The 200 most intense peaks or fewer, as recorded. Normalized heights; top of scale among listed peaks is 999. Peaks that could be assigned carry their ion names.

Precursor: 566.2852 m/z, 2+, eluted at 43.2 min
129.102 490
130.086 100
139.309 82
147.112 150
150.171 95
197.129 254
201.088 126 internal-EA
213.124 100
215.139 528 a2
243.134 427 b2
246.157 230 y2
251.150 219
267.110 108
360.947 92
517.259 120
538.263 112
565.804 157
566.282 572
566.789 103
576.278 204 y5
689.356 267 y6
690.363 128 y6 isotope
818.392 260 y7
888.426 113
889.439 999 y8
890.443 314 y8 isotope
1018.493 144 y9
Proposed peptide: LEAELQSDAR - almost certain
PTMs: none
Molecular formula: C46H78N14O19
Explained intensity: 56%
Bonds covered: 6 of 9
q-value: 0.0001
Source protein: N-myc-interactor (Nmi, O35309)
Location: 48-57
Species: Mus musculus
Order not shown by the fragments: Q6-D8, A9-R10

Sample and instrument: organism=Mus musculus. The peptides come from proteins digested with trypsin. Tandem mass spectra were obtained on Orbitrap Exploris 480 by means of HCD fragmentation.